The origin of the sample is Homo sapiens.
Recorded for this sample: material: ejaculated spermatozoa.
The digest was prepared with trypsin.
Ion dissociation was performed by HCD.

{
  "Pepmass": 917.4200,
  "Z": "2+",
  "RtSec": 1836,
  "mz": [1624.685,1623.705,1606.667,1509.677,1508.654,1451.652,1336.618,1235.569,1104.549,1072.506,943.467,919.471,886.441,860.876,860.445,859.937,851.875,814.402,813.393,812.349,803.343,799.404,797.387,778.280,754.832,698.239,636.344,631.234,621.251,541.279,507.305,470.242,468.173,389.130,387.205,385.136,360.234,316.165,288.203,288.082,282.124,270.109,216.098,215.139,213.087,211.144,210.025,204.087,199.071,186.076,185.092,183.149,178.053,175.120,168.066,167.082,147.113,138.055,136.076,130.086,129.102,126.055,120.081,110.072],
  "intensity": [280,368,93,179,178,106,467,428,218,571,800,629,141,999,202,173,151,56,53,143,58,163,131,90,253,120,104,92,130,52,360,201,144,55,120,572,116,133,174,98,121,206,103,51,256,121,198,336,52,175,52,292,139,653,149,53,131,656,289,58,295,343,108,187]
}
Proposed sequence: LPN[Deamidated]GDTYEGSYEFGKR
P(correct): 99%
Next best: nothing close
PTMs: deamidation on N3 | Molecular formula: C81H116N20O29 | Calculated mass: 1832.8217 Da | Precursor mass error: +2.0 ppm | Share of listed intensity explained: 57% | Protein: Radial spoke head 1 homolog (RSPH1, Q8WYR4) | Residues: 38-53 | Species: Homo sapiens | Order taken from the database: G14-K15
Labelled peaks: 120.081 (F immonium), 136.076 (Y immonium), 175.120 (y1), 183.149 (a2), 185.092 (internal PN[Deamidated]-CO), 211.144 (b2), 213.087 (internal PN[Deamidated]), 270.109 (internal PN[Deamidated]G), 288.082 (internal N[Deamidated]GD), 360.234 (y3), 385.136 (internal PN[Deamidated]GD), 389.130 (internal N[Deamidated]GDT), 507.305 (y4), 636.344 (y5), 754.832 (y13 2+), 799.404 (y6), 803.343 (y14-H2O 2+), 812.349 (y14 2+), 851.875 (y15-H2O 2+), 860.876 (y15 2+), 886.441 (y7), 943.467 (y8), 1072.506 (y9), 1235.569 (y10), 1336.618 (y11), 1451.652 (y12), 1508.654 (y13), 1606.667 (y14-NH3), 1623.705 (y14)